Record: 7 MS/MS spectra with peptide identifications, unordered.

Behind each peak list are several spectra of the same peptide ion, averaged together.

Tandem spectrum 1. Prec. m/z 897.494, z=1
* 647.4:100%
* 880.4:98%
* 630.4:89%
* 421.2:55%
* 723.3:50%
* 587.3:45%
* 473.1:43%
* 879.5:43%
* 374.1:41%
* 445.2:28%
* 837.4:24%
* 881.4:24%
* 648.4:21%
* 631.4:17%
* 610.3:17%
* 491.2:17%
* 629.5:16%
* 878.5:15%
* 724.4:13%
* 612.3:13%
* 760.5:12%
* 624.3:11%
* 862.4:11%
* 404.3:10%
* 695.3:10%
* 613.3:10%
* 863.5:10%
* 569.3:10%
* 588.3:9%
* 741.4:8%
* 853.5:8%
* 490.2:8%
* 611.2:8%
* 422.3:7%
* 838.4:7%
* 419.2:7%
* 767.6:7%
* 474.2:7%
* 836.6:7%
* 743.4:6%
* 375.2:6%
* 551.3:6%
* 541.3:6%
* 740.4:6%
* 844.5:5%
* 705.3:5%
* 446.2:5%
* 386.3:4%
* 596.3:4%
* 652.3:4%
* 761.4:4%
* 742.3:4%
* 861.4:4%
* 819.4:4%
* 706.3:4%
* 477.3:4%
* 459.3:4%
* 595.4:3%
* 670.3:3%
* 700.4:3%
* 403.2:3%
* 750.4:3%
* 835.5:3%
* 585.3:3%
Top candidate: HIPEFVR
Assignment confidence: very high, 99%
Calculated monoisotopic mass: 896.4868 Da; Protein: Citrate synthase (gltA, P0ABH7); Position in protein: 284-290
Annotation:
* 647.4:100% y5
* 880.4:98% n/a
* 630.4:89% y5-NH3
* 421.2:55% y3
* 723.3:50% b6
* 587.3:45% n/a
* 473.1:43% n/a
* 879.5:43% precursor-H2O
* 374.1:41% n/a
* 445.2:28% n/a
* 837.4:24% n/a
* 881.4:24% n/a
* 648.4:21% y5 isotope
* 631.4:17% y5-NH3 isotope
* 610.3:17% n/a
* 491.2:17% n/a
* 629.5:16% n/a
* 878.5:15% n/a
* 724.4:13% b6 isotope
* 612.3:13% n/a
* 760.5:12% y6
* 624.3:11% b5
* 862.4:11% n/a
* 404.3:10% y3-NH3
* 695.3:10% a6
* 613.3:10% n/a
* 863.5:10% n/a
* 569.3:10% n/a
* 588.3:9% n/a
* 741.4:8% n/a
* 853.5:8% n/a
* 490.2:8% n/a
* 611.2:8% n/a
* 422.3:7% y3 isotope
* 838.4:7% n/a
* 419.2:7% n/a
* 767.6:7% n/a
* 474.2:7% n/a
* 836.6:7% n/a
* 743.4:6% n/a
* 375.2:6% n/a
* 551.3:6% n/a
* 541.3:6% n/a
* 740.4:6% n/a
* 844.5:5% n/a
* 705.3:5% n/a
* 446.2:5% n/a
* 386.3:4% n/a
* 596.3:4% n/a
* 652.3:4% n/a
* 761.4:4% y6 isotope
* 742.3:4% n/a
* 861.4:4% n/a
* 819.4:4% n/a
* 706.3:4% n/a
* 477.3:4% n/a
* 459.3:4% n/a
* 595.4:3% n/a
* 670.3:3% n/a
* 700.4:3% n/a
* 403.2:3% n/a
* 750.4:3% n/a
* 835.5:3% n/a
* 585.3:3% n/a

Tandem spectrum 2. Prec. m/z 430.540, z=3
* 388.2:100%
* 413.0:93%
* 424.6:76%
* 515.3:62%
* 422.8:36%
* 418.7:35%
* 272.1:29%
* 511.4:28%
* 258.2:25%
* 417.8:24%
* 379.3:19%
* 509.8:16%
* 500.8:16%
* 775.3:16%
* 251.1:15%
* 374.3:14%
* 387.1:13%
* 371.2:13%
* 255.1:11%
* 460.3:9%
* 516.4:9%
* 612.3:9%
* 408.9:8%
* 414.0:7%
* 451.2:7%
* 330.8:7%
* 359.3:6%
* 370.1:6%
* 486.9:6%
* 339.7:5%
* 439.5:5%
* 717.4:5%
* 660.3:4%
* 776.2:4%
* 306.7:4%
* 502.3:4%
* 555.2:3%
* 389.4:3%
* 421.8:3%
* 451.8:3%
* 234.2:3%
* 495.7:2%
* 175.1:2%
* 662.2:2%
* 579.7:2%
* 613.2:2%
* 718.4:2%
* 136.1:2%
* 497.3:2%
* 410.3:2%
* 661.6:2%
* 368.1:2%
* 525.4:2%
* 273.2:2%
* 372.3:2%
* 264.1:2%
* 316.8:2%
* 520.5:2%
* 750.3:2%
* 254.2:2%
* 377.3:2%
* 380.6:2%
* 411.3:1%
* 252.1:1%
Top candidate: LHGSC(cam)GYSGVPR
Assignment confidence: very high, 99%
Calculated monoisotopic mass: 1288.5983 Da; Protein: Signal transduction histidine-protein kinase BarA (barA, P0AEC5); Position in protein: 863-874
Annotation:
* 388.2:100% b7++
* 413.0:93% n/a
* 424.6:76% precursor-H2O+++
* 515.3:62% y5
* 422.8:36% b8-H2O++
* 418.7:35% n/a
* 272.1:29% y2
* 511.4:28% y10-H2O++
* 258.2:25% y5++
* 417.8:24% n/a
* 379.3:19% b7-H2O++
* 509.8:16% b10++
* 500.8:16% b10-H2O++
* 775.3:16% b7
* 251.1:15% b2
* 374.3:14% n/a
* 387.1:13% n/a
* 371.2:13% y3
* 255.1:11% y2-NH3
* 460.3:9% b9++
* 516.4:9% y5 isotope
* 612.3:9% b6
* 408.9:8% n/a
* 414.0:7% n/a
* 451.2:7% b9-H2O++
* 330.8:7% n/a
* 359.3:6% n/a
* 370.1:6% n/a
* 486.9:6% n/a
* 339.7:5% y6++
* 439.5:5% n/a
* 717.4:5% n/a
* 660.3:4% y6-H2O
* 776.2:4% b7 isotope
* 306.7:4% b6++
* 502.3:4% n/a
* 555.2:3% b5
* 389.4:3% n/a
* 421.8:3% n/a
* 451.8:3% n/a
* 234.2:3% n/a
* 495.7:2% n/a
* 175.1:2% y1
* 662.2:2% n/a
* 579.7:2% n/a
* 613.2:2% b6 isotope
* 718.4:2% n/a
* 136.1:2% n/a
* 497.3:2% n/a
* 410.3:2% n/a
* 661.6:2% n/a
* 368.1:2% n/a
* 525.4:2% n/a
* 273.2:2% n/a
* 372.3:2% y3 isotope
* 264.1:2% n/a
* 316.8:2% n/a
* 520.5:2% n/a
* 750.3:2% n/a
* 254.2:2% n/a
* 377.3:2% n/a
* 380.6:2% n/a
* 411.3:1% n/a
* 252.1:1% n/a

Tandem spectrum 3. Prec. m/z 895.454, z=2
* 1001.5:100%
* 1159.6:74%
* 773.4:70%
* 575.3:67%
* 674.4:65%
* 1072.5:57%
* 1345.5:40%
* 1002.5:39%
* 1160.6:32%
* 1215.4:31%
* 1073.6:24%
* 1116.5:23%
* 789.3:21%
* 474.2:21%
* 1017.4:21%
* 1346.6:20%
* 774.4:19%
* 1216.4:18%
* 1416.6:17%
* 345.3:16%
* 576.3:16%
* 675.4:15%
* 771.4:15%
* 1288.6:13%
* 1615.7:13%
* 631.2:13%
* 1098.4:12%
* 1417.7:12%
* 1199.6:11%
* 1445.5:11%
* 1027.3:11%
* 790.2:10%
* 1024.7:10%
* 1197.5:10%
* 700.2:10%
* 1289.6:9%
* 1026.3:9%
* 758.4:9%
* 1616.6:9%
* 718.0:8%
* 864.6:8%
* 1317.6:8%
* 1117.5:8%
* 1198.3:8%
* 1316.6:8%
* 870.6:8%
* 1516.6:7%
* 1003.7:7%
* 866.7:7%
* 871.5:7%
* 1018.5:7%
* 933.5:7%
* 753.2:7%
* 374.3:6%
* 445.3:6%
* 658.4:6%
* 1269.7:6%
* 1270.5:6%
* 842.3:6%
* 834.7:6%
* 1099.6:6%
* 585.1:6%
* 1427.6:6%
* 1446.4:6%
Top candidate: MLEAGESALDVVTEAVR
Assignment confidence: very high, 99%
Calculated monoisotopic mass: 1788.8928 Da; Protein: Isoaspartyl peptidase (iaaA, P37595); Position in protein: 42-58
Annotation:
* 1001.5:100% y9
* 1159.6:74% y11
* 773.4:70% y7
* 575.3:67% y5
* 674.4:65% y6
* 1072.5:57% y10
* 1345.5:40% y13
* 1002.5:39% y9 isotope
* 1160.6:32% y11 isotope
* 1215.4:31% b12
* 1073.6:24% y10 isotope
* 1116.5:23% b11
* 789.3:21% b8
* 474.2:21% y4
* 1017.4:21% b10
* 1346.6:20% y13 isotope
* 774.4:19% y7 isotope
* 1216.4:18% b12 isotope
* 1416.6:17% y14
* 345.3:16% y3
* 576.3:16% y5 isotope
* 675.4:15% y6 isotope
* 771.4:15% n/a
* 1288.6:13% y12
* 1615.7:13% b16
* 631.2:13% b6
* 1098.4:12% b11-H2O
* 1417.7:12% y14 isotope
* 1199.6:11% n/a
* 1445.5:11% b14
* 1027.3:11% n/a
* 790.2:10% b8 isotope
* 1024.7:10% n/a
* 1197.5:10% b12-H2O
* 700.2:10% b7-H2O
* 1289.6:9% y12 isotope
* 1026.3:9% n/a
* 758.4:9% n/a
* 1616.6:9% b16 isotope
* 718.0:8% n/a
* 864.6:8% n/a
* 1317.6:8% b13 isotope
* 1117.5:8% b11 isotope
* 1198.3:8% b12-H2O isotope
* 1316.6:8% b13
* 870.6:8% n/a
* 1516.6:7% b15
* 1003.7:7% n/a
* 866.7:7% n/a
* 871.5:7% n/a
* 1018.5:7% b10 isotope
* 933.5:7% n/a
* 753.2:7% n/a
* 374.3:6% b3
* 445.3:6% b4
* 658.4:6% n/a
* 1269.7:6% n/a
* 1270.5:6% n/a
* 842.3:6% n/a
* 834.7:6% n/a
* 1099.6:6% b11-H2O isotope
* 585.1:6% n/a
* 1427.6:6% b14-H2O
* 1446.4:6% b14 isotope

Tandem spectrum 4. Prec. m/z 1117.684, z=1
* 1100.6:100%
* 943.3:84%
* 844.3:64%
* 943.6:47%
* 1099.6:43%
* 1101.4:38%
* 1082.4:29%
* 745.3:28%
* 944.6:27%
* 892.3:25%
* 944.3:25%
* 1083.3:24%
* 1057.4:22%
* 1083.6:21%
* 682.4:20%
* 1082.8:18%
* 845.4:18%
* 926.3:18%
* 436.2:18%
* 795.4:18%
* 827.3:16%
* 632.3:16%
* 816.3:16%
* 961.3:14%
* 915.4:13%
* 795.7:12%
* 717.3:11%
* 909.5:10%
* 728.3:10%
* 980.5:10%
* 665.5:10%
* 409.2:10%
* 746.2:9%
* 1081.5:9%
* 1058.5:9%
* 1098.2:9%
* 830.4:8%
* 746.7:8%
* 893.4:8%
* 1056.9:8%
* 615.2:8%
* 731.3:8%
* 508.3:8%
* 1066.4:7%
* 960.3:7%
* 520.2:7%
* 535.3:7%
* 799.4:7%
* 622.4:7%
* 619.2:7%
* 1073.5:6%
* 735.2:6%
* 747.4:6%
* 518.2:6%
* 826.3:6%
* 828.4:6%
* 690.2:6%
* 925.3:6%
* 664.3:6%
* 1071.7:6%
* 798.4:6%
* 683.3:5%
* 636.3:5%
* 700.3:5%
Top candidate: HANLPVLVVR
Assignment confidence: very high, 99%
Calculated monoisotopic mass: 1116.6768 Da; Protein: Universal stress protein UP12 (uspG, P39177); Position in protein: 133-142
Annotation:
* 1100.6:100% precursor-NH3
* 943.3:84% b9
* 844.3:64% b8
* 943.6:47% n/a
* 1099.6:43% precursor-H2O
* 1101.4:38% n/a
* 1082.4:29% n/a
* 745.3:28% b7
* 944.6:27% n/a
* 892.3:25% n/a
* 944.3:25% n/a
* 1083.3:24% n/a
* 1057.4:22% n/a
* 1083.6:21% n/a
* 682.4:20% y6
* 1082.8:18% n/a
* 845.4:18% b8 isotope
* 926.3:18% n/a
* 436.2:18% b4
* 795.4:18% y7
* 827.3:16% n/a
* 632.3:16% b6
* 816.3:16% n/a
* 961.3:14% n/a
* 915.4:13% a9
* 795.7:12% n/a
* 717.3:11% a7
* 909.5:10% y8
* 728.3:10% n/a
* 980.5:10% y9
* 665.5:10% n/a
* 409.2:10% n/a
* 746.2:9% b7 isotope
* 1081.5:9% n/a
* 1058.5:9% n/a
* 1098.2:9% n/a
* 830.4:8% n/a
* 746.7:8% n/a
* 893.4:8% n/a
* 1056.9:8% n/a
* 615.2:8% n/a
* 731.3:8% n/a
* 508.3:8% n/a
* 1066.4:7% n/a
* 960.3:7% n/a
* 520.2:7% n/a
* 535.3:7% n/a
* 799.4:7% n/a
* 622.4:7% n/a
* 619.2:7% n/a
* 1073.5:6% n/a
* 735.2:6% n/a
* 747.4:6% n/a
* 518.2:6% n/a
* 826.3:6% n/a
* 828.4:6% n/a
* 690.2:6% n/a
* 925.3:6% n/a
* 664.3:6% n/a
* 1071.7:6% n/a
* 798.4:6% n/a
* 683.3:5% y6 isotope
* 636.3:5% n/a
* 700.3:5% n/a

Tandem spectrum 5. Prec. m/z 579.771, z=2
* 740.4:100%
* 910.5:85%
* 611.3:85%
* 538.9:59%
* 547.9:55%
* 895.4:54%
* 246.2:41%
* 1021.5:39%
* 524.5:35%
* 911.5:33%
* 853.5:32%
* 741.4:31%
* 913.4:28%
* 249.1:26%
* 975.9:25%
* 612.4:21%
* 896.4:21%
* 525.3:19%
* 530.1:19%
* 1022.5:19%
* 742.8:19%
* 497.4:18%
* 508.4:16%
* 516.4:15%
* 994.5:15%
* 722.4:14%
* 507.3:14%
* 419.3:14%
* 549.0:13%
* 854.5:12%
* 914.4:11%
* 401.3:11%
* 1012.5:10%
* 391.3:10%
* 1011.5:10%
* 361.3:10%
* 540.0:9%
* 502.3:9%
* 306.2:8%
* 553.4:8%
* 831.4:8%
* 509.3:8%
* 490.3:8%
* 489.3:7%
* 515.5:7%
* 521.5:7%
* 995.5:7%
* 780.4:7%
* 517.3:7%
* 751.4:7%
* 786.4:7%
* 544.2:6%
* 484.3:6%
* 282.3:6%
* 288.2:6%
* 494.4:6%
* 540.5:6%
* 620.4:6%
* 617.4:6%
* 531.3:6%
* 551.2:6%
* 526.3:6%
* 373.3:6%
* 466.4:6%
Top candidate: M(ox)TGLESYDVK
Assignment confidence: very high, 99%
Calculated monoisotopic mass: 1157.5274 Da
Annotation:
* 740.4:100% y6
* 910.5:85% y8
* 611.3:85% y5
* 538.9:59% n/a
* 547.9:55% n/a
* 895.4:54% b8-H2O
* 246.2:41% y2
* 1021.5:39% n/a
* 524.5:35% y4
* 911.5:33% y8 isotope
* 853.5:32% y7
* 741.4:31% y6 isotope
* 913.4:28% b8
* 249.1:26% b2
* 975.9:25% n/a
* 612.4:21% y5 isotope
* 896.4:21% b8-H2O isotope
* 525.3:19% n/a
* 530.1:19% n/a
* 1022.5:19% n/a
* 742.8:19% n/a
* 497.4:18% y9-H2O++
* 508.4:16% n/a
* 516.4:15% n/a
* 994.5:15% b9-H2O or y9-NH3
* 722.4:14% y6-H2O
* 507.3:14% y4-NH3
* 419.3:14% b4
* 549.0:13% n/a
* 854.5:12% y7 isotope
* 914.4:11% b8 isotope
* 401.3:11% b4-H2O
* 1012.5:10% b9
* 391.3:10% a4
* 1011.5:10% y9
* 361.3:10% y3
* 540.0:9% n/a
* 502.3:9% n/a
* 306.2:8% b3 or y5++
* 553.4:8% n/a
* 831.4:8% n/a
* 509.3:8% n/a
* 490.3:8% n/a
* 489.3:7% n/a
* 515.5:7% n/a
* 521.5:7% n/a
* 995.5:7% n/a
* 780.4:7% b7-H2O
* 517.3:7% n/a
* 751.4:7% n/a
* 786.4:7% n/a
* 544.2:6% n/a
* 484.3:6% n/a
* 282.3:6% n/a
* 288.2:6% b3-H2O
* 494.4:6% n/a
* 540.5:6% n/a
* 620.4:6% n/a
* 617.4:6% b6-H2O
* 531.3:6% n/a
* 551.2:6% n/a
* 526.3:6% n/a
* 373.3:6% n/a
* 466.4:6% n/a

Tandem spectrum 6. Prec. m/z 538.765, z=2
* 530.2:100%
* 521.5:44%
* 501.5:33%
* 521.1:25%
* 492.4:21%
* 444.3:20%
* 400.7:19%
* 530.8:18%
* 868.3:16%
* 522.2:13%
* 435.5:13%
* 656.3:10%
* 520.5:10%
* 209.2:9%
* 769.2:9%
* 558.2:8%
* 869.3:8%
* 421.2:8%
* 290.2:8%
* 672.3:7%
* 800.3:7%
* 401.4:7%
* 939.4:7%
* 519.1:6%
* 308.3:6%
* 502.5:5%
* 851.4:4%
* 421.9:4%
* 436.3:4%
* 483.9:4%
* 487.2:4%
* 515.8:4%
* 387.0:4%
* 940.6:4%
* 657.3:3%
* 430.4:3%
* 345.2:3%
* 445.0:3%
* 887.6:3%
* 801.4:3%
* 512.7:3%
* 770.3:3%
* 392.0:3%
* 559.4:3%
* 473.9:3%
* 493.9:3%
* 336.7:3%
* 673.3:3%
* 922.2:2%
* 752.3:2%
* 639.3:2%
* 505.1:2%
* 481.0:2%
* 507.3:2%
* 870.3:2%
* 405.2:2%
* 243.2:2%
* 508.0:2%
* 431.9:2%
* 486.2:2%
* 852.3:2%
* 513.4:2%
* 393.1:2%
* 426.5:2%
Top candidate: HAVIHNQSNG
Assignment confidence: very high, 99%
Calculated monoisotopic mass: 1075.5159 Da; Protein: 2-oxoglutarate dehydrogenase E1 component (sucA, P0AFG3); Position in protein: 627-636
Annotation:
* 530.2:100% n/a
* 521.5:44% n/a
* 501.5:33% b9++
* 521.1:25% n/a
* 492.4:21% n/a
* 444.3:20% b8++
* 400.7:19% b7++
* 530.8:18% n/a
* 868.3:16% y8
* 522.2:13% n/a
* 435.5:13% n/a
* 656.3:10% y6
* 520.5:10% n/a
* 209.2:9% b2
* 769.2:9% y7
* 558.2:8% b5
* 869.3:8% n/a
* 421.2:8% b4
* 290.2:8% b3-H2O
* 672.3:7% b6
* 800.3:7% b7
* 401.4:7% n/a
* 939.4:7% y9
* 519.1:6% y5
* 308.3:6% b3
* 502.5:5% n/a
* 851.4:4% y8-NH3
* 421.9:4% n/a
* 436.3:4% n/a
* 483.9:4% n/a
* 487.2:4% n/a
* 515.8:4% n/a
* 387.0:4% n/a
* 940.6:4% y9 isotope
* 657.3:3% y6 isotope
* 430.4:3% n/a
* 345.2:3% n/a
* 445.0:3% n/a
* 887.6:3% n/a
* 801.4:3% b7 isotope
* 512.7:3% n/a
* 770.3:3% y7 isotope
* 392.0:3% n/a
* 559.4:3% n/a
* 473.9:3% n/a
* 493.9:3% n/a
* 336.7:3% n/a
* 673.3:3% b6 isotope
* 922.2:2% n/a
* 752.3:2% y7-NH3
* 639.3:2% n/a
* 505.1:2% n/a
* 481.0:2% n/a
* 507.3:2% n/a
* 870.3:2% n/a
* 405.2:2% y4
* 243.2:2% n/a
* 508.0:2% n/a
* 431.9:2% n/a
* 486.2:2% n/a
* 852.3:2% y8-NH3 isotope
* 513.4:2% n/a
* 393.1:2% n/a
* 426.5:2% n/a

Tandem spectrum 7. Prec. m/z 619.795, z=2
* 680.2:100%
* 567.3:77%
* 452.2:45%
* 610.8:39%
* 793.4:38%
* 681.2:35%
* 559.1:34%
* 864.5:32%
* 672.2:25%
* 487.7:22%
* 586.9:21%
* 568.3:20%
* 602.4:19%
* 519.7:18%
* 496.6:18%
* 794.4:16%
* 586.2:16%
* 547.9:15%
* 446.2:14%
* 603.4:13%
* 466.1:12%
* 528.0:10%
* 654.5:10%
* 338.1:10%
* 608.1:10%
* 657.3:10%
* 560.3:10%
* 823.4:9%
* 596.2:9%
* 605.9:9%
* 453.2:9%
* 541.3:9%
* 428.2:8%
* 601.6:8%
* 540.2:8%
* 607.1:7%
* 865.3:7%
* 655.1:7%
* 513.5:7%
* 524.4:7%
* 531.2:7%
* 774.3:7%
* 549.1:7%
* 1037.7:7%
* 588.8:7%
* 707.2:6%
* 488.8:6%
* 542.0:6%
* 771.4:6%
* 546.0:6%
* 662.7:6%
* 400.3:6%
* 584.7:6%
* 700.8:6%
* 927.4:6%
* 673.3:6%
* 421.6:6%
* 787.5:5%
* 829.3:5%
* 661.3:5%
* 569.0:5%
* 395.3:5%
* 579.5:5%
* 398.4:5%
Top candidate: MDQALLDGGYR
Assignment confidence: very high, 99%
Calculated monoisotopic mass: 1237.5761 Da; Protein: Uncharacterized protein YjdI (yjdI, P0AF59); Position in protein: 1-11
Annotation:
* 680.2:100% y6
* 567.3:77% y5
* 452.2:45% y4
* 610.8:39% precursor-H2O++
* 793.4:38% y7
* 681.2:35% y6 isotope
* 559.1:34% b5
* 864.5:32% y8
* 672.2:25% b6
* 487.7:22% n/a
* 586.9:21% n/a
* 568.3:20% y5 isotope
* 602.4:19% n/a
* 519.7:18% n/a
* 496.6:18% n/a
* 794.4:16% y7 isotope
* 586.2:16% n/a
* 547.9:15% n/a
* 446.2:14% b4
* 603.4:13% n/a
* 466.1:12% n/a
* 528.0:10% n/a
* 654.5:10% n/a
* 338.1:10% y2
* 608.1:10% n/a
* 657.3:10% n/a
* 560.3:10% n/a
* 823.4:9% n/a
* 596.2:9% n/a
* 605.9:9% n/a
* 453.2:9% y4 isotope
* 541.3:9% b5-H2O
* 428.2:8% b4-H2O
* 601.6:8% n/a
* 540.2:8% n/a
* 607.1:7% n/a
* 865.3:7% n/a
* 655.1:7% n/a
* 513.5:7% n/a
* 524.4:7% n/a
* 531.2:7% a5
* 774.3:7% n/a
* 549.1:7% n/a
* 1037.7:7% n/a
* 588.8:7% n/a
* 707.2:6% n/a
* 488.8:6% n/a
* 542.0:6% n/a
* 771.4:6% n/a
* 546.0:6% n/a
* 662.7:6% n/a
* 400.3:6% n/a
* 584.7:6% n/a
* 700.8:6% n/a
* 927.4:6% n/a
* 673.3:6% b6 isotope
* 421.6:6% n/a
* 787.5:5% b7
* 829.3:5% n/a
* 661.3:5% n/a
* 569.0:5% n/a
* 395.3:5% y3
* 579.5:5% n/a
* 398.4:5% n/a

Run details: Derived from Escherichia coli. Tandem mass spectra were obtained by CID. Fragment tolerance: 0.5 m/z.